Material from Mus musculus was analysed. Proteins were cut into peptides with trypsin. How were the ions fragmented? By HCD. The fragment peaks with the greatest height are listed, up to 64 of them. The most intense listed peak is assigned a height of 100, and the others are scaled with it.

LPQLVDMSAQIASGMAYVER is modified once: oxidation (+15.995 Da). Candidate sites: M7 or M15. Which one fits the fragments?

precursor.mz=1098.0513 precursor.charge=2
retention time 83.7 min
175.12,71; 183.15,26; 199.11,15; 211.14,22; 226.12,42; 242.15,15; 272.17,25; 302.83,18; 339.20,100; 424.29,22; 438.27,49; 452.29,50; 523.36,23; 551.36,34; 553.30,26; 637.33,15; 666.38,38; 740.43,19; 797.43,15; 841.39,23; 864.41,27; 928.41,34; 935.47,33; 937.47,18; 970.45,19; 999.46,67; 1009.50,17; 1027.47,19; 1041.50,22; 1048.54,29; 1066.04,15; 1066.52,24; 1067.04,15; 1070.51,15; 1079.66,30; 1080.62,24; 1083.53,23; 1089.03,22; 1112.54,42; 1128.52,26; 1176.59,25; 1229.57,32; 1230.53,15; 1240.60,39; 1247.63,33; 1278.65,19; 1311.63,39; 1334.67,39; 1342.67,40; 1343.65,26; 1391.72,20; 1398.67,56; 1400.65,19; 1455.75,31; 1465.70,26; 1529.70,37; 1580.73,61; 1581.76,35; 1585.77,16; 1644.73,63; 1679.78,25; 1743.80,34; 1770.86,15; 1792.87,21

y9 at 999.46, y10 at 1112.54 and y13 at 1398.67 will fit M15 but will not fit M7. M15 carries the modification: LPQLVDMSAQIASGM(+15.99)AYVER.

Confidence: probable
Marked peaks:
  175.12 y1
  183.15 a2
  211.14 b2
  226.12 int PQ
  242.15 int QL
  339.20 b3
  424.29 a4
  438.27 int PQLV
  452.29 b4
  523.36 a5
  551.36 b5
  553.30 int PQLVD
  637.33 y5
  666.38 b6
  797.43 b7
  841.39 y7
  928.41 y8
  937.47 b9-H2O
  999.46 y9
  1009.50 y19-CH4SO++
  1041.50 y19++
  1048.54 y10-CH4SO
  1066.04 precursor-CH4SO++
  1066.52 b10-NH3
  1089.03 precursor-H2O++
  1112.54 y10
  1240.60 y11
  1247.63 y12-CH4SO
  1311.63 y12
  1334.67 y13-CH4SO
  1398.67 y13
  1529.70 y14
  1580.73 y15-CH4SO
  1644.73 y15
  1743.80 y16
  1792.87 b17